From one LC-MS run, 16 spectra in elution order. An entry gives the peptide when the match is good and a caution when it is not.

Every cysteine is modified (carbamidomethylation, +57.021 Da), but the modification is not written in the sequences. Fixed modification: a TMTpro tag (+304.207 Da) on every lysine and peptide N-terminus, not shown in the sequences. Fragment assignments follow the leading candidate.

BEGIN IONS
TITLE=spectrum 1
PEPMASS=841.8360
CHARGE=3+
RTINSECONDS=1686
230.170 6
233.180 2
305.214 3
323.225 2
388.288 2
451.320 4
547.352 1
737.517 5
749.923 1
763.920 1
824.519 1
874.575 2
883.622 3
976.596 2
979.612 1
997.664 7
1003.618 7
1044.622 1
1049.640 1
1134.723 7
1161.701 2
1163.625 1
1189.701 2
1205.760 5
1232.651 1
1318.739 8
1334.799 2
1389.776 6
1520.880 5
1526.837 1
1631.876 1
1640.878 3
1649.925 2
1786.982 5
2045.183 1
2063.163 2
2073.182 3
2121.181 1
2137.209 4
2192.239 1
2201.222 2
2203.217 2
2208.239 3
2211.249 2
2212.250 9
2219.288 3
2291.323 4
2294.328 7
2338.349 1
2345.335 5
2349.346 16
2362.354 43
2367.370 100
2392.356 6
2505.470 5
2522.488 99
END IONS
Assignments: 451.320 (y1 +K), 883.622 (y2 +K), 997.664 (y3 +N), 1134.723 (y4 +H), 1205.760 (y5 +A), 1334.799 (y6 +E), 1520.880 (y7 +W), 1649.925 (y8 +E), 1786.982 (y9 +H), 737.517 (b1 +K), 874.575 (b2 +H), 1003.618 (b3 +E), 1189.701 (b4 +W), 1318.739 (b5 +E), 1389.776 (b6 +A), 1526.837 (b7 +H), 763.920 (b7 2+), 1640.878 (b8 +N), 2073.182 (b9 +K), 1161.701 (a4), 2045.183 (a9), 305.214 (intact tag)
Sequence: KHEWEAHNKK
Estimated probability: 0.99
Modifications: only the fixed ones
Precursor mass error: -0.1 ppm
Bond coverage: 9 of 9
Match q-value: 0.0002
Residues whose order the peaks leave open: none

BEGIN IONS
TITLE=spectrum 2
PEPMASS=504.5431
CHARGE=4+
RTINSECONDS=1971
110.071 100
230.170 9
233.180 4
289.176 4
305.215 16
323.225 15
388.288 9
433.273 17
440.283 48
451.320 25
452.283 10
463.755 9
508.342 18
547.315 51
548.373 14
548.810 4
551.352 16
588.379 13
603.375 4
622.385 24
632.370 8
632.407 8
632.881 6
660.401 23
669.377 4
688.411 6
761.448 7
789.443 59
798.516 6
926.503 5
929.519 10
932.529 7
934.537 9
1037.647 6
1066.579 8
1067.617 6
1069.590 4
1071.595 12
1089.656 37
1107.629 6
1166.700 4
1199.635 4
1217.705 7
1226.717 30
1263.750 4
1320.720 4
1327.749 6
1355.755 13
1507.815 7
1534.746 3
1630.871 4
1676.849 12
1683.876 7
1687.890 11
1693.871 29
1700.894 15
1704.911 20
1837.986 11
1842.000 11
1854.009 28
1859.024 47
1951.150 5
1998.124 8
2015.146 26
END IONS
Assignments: 451.320 (y1 +K), 588.379 (y2 +H), 798.516 (y4 +PL), 1327.749 (y8), 452.283 (b1 +F), 551.352 (b2 +V), 688.411 (b3 +H), 1037.647 (y6-CH4SO), 1166.700 (y7-CH4SO), 1263.750 (y8-CH4SO), 1199.635 (b7-H2O), 2015.146 (precursor), 110.071 (Imm-H), 305.215 (intact tag)
Sequence: FVHPEM(ox)RPLHK
Estimated probability: 0.80

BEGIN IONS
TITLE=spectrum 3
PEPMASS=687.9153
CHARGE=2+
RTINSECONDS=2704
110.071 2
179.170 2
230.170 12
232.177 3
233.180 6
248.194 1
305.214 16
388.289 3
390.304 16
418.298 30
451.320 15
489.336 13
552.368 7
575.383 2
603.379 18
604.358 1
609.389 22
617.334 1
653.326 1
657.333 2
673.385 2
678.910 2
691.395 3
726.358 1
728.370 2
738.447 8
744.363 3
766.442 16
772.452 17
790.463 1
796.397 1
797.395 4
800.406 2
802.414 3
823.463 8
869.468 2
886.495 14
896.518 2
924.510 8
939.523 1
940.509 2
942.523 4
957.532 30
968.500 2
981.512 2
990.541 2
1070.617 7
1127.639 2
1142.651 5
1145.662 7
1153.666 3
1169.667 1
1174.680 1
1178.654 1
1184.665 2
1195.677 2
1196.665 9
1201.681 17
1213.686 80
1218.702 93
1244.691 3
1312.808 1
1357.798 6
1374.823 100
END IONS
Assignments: nothing assigned
Sequence: no peptide assigned

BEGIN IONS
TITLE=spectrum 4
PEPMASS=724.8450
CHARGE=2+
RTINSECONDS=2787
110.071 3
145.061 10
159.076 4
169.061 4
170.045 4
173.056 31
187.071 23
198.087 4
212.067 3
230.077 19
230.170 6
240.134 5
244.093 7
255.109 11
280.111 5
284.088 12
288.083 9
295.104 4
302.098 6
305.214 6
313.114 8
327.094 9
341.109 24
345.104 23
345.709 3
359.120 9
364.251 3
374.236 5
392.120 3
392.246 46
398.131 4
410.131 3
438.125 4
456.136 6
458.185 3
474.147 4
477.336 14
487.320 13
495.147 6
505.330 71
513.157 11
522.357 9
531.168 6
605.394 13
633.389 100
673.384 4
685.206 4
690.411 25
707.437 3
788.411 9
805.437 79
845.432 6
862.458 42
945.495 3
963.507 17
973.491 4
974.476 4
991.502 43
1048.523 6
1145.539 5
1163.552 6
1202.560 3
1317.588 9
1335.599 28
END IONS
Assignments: nothing assigned
Sequence: no peptide assigned

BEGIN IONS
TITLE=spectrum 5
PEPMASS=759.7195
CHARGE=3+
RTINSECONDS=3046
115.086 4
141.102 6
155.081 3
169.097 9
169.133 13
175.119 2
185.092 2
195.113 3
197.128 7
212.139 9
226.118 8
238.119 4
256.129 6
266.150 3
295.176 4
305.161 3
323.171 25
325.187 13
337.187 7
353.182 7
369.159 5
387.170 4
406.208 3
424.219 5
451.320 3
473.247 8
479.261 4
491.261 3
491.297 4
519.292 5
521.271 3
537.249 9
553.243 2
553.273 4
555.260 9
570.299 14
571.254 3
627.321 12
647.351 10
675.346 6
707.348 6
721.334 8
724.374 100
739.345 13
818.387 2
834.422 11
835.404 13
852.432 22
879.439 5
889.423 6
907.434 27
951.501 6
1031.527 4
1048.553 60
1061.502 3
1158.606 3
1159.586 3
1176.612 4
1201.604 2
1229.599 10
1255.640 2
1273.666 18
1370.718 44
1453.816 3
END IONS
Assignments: nothing assigned
Sequence: unassigned

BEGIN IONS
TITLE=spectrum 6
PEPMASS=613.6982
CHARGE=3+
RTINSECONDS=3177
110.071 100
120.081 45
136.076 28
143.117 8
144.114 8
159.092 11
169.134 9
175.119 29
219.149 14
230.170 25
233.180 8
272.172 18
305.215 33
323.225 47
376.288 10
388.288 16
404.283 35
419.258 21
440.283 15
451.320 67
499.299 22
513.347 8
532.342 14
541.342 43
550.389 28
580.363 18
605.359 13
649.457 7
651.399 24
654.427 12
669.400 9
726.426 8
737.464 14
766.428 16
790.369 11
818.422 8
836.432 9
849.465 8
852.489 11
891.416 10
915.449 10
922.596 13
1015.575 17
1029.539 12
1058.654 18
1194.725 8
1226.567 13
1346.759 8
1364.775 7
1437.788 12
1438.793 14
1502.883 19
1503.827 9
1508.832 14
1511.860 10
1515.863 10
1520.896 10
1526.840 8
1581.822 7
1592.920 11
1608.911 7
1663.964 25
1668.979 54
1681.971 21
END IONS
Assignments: nothing assigned
Sequence: no peptide assigned

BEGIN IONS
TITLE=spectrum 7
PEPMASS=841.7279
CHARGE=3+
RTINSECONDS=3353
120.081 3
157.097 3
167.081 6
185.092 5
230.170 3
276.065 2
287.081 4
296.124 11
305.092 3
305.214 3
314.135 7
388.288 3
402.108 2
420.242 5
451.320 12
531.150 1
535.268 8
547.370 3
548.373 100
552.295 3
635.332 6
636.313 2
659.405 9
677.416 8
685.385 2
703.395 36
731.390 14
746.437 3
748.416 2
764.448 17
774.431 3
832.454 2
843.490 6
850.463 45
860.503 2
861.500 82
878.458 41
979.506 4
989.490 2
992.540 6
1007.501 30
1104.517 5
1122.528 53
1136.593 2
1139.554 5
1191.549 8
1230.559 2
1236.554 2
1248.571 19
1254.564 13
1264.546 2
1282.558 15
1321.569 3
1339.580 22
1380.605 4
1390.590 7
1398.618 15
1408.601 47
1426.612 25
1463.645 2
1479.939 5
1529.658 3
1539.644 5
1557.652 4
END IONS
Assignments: nothing assigned
Sequence: none found

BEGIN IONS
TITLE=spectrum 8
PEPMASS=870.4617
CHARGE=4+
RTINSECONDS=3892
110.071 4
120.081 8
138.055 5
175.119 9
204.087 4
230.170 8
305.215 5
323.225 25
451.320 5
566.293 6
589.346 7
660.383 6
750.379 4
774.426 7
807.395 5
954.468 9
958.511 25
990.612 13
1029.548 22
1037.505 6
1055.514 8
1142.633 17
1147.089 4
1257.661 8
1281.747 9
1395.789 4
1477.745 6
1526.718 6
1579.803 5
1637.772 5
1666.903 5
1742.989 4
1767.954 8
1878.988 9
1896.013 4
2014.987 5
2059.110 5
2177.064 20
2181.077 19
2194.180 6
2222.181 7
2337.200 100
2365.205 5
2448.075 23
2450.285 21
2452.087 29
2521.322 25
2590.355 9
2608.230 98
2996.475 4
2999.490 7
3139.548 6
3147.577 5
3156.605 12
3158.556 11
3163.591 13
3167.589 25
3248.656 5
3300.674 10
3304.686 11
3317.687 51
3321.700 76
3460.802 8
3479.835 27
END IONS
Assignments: nothing assigned
Sequence: no reliable match

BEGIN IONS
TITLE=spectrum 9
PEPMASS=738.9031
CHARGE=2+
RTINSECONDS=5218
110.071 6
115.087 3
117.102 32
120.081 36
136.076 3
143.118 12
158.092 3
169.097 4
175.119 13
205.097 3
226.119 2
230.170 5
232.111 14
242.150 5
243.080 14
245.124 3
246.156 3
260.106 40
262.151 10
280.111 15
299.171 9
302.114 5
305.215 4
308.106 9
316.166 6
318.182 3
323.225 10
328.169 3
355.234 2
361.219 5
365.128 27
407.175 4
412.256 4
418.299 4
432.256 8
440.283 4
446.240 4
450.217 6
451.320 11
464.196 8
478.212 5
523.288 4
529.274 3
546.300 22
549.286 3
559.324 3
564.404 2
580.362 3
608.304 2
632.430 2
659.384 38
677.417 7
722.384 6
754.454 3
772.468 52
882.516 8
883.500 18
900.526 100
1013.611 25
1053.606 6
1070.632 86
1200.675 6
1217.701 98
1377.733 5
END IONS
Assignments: nothing assigned
Sequence: unassigned

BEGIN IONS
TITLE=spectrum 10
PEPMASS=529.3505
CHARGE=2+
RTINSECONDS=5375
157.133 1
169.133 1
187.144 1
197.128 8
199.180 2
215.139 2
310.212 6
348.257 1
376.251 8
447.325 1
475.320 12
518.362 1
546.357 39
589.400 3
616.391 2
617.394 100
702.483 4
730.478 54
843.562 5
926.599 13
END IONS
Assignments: nothing assigned
Sequence: not identified

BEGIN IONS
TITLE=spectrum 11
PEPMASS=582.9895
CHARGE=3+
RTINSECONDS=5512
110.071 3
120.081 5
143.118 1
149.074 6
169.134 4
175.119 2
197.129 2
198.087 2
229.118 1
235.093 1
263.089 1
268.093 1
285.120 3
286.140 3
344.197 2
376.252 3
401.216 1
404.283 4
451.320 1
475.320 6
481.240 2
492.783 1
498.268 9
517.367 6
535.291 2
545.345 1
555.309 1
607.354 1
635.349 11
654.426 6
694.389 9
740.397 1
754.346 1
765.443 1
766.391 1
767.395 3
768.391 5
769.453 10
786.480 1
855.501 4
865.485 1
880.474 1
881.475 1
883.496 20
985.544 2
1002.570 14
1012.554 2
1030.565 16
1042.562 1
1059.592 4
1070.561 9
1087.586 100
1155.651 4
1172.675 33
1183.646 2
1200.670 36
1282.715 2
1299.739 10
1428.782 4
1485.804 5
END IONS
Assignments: nothing assigned
Sequence: unidentified

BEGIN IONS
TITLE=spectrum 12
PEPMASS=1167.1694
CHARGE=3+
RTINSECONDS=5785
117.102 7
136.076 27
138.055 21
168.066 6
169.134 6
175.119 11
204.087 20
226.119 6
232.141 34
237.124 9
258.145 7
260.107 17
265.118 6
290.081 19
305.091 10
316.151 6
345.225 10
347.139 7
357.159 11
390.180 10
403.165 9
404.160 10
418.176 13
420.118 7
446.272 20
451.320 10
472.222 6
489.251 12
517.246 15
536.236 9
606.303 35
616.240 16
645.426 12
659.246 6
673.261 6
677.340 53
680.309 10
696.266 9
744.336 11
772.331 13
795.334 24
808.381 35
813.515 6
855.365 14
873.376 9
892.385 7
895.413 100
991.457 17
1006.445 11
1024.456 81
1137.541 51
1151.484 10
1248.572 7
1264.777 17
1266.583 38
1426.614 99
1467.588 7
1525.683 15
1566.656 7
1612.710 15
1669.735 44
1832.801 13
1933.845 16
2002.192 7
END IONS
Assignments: nothing assigned
Sequence: unknown

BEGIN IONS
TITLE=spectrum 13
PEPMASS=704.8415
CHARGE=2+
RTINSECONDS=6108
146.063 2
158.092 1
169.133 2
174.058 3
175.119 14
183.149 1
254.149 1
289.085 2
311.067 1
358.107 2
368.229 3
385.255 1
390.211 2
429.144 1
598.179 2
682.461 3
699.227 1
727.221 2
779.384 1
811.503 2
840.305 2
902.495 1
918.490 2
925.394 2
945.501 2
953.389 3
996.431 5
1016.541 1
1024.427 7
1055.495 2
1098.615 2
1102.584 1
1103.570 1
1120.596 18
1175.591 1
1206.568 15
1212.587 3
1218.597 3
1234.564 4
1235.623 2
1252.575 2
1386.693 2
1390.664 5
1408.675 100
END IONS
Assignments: nothing assigned
Sequence: no confident match

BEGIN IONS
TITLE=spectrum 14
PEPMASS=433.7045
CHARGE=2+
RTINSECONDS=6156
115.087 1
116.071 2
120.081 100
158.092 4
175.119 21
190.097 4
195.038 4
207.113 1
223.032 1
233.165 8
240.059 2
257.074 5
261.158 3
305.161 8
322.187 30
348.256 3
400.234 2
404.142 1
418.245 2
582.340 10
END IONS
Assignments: nothing assigned
Sequence: no peptide assigned

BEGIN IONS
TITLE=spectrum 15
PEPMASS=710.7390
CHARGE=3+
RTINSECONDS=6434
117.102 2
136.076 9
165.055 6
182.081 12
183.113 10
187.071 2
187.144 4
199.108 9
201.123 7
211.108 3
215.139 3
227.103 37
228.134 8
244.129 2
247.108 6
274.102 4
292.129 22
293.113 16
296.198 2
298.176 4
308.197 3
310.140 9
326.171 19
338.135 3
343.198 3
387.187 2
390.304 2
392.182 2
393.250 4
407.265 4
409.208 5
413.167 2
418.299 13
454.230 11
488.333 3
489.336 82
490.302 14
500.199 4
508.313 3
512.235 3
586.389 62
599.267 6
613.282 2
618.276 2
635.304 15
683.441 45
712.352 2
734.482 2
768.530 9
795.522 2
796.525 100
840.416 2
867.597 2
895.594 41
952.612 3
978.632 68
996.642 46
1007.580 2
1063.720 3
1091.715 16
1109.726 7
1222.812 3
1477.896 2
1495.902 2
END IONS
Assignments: nothing assigned
Sequence: no peptide assigned

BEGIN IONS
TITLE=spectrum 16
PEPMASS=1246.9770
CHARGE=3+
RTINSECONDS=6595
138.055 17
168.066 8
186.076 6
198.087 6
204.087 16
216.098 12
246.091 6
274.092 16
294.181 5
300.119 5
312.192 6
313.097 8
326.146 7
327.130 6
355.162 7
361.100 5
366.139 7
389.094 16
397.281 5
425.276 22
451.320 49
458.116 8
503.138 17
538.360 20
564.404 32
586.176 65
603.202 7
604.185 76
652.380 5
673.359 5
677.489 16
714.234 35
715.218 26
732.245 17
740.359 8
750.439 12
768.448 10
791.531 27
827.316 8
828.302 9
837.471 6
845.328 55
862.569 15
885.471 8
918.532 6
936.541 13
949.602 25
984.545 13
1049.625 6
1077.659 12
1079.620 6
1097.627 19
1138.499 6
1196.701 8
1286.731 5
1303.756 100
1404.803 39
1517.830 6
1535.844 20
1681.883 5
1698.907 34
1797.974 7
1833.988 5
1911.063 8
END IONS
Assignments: nothing assigned
Sequence: not identified

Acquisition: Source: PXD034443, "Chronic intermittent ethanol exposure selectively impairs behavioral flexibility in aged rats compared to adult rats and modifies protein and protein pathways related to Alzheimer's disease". The sample material stems from Rattus norvegicus. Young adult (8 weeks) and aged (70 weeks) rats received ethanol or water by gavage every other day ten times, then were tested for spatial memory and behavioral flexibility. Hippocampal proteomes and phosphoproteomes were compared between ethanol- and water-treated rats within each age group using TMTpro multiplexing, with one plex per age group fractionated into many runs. Sample details: material: hippocampus; time: young adult (8 weeks old at start); tmt mix: ethanol gavage and water gavage rats; fraction: 13. The peptides come from proteins digested with trypsin. Acquisition was done on Q Exactive HF.